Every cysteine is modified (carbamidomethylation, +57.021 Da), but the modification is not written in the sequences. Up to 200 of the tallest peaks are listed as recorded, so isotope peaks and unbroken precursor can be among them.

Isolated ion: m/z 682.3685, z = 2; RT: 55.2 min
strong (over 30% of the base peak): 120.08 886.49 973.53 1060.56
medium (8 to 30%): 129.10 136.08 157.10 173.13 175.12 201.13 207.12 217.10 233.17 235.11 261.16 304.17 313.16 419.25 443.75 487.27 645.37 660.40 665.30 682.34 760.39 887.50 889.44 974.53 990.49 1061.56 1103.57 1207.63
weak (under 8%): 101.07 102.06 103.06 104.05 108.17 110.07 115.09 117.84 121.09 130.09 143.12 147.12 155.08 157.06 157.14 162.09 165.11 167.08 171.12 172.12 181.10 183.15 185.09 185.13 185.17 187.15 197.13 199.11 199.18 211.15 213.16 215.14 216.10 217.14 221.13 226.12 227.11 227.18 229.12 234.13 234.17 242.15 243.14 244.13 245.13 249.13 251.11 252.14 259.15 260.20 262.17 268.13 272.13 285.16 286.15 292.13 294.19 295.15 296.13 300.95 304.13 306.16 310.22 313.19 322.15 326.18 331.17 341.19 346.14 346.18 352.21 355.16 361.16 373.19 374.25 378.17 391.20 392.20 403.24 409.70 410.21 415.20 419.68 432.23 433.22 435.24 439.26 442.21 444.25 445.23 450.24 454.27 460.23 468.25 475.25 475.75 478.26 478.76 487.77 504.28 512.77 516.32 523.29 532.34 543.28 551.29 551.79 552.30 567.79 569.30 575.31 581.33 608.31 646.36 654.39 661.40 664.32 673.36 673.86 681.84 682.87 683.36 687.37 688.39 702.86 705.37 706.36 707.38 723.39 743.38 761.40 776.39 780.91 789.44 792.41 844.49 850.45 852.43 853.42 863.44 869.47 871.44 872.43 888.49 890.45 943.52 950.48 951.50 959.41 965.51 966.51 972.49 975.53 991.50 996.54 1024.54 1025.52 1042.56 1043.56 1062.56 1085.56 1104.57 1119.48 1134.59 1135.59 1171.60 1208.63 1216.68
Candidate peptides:
1) GVFSSPEQILMR, confident
PTMs: none
Theoretical neutral mass: 1362.6966 Da
Precursor mass error: +19.0 ppm
Bonds covered: 10 of 11
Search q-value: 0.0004
Order taken from the database: G1-V2
Labelled peaks: 101.07 [Q immonium], 102.06 [E immonium], 104.05 [M immonium], 120.08 [F immonium], 121.09 [F immonium M+1], 129.10 [a2+], 157.10 [b2+], 167.08 [int. SP-H2O], 175.12 [y1+], 185.09 [int. SP], 199.11 [int. PE-CO], 199.18 [int. IL-CO], 207.12 [int. FS-CO], 217.10 [int. FS-H2O], 217.14 [int. LM-CO], 227.11 [int. PE], 227.18 [int. IL], 235.11 [int. FS], 242.15 [int. QI], 245.13 [int. LM], 272.13 [int. SSP], 304.13 [int. FSS-H2O], 304.17 [b3+], 306.16 [y2+], 322.15 [int. FSS], 355.16 [int. PEQ], 373.19 [b4-H2O+], 391.20 [b4+], 392.20 [b4+ M+1], 419.25 [y3+], 435.24 [y7-NH3++], 443.75 [y7++], 444.25 [y7++ M+1], 460.23 [b5-H2O+], 468.25 [int. PEQI], 478.26 [y8-H2O++], 478.76 [y8-H2O++ M+1], 487.27 [y8++], 487.77 [y8++ M+1], 532.34 [y4+], 581.33 [int. PEQIL], 660.40 [y5+], 661.40 [y5+ M+1], 673.36 [p-H2O++], 673.86 [p-H2O++ M+1], 789.44 [y6+], 869.47 [y7-NH3+], 886.49 [y7+], 887.50 [y7+ M+1], 888.49 [y7+ M+2], 973.53 [y8+], 974.53 [y8+ M+1], 975.53 [y8+ M+2], 1042.56 [y9-H2O+], 1043.56 [y9-H2O+ M+1], 1060.56 [y9+], 1061.56 [y9+ M+1], 1062.56 [y9+ M+2], 1171.60 [b11-H2O+], 1207.63 [y10+], 1208.63 [y10+ M+1]

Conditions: The digest was prepared with trypsin. Instrument used: Q Exactive HF-X. Fragmentation used: HCD.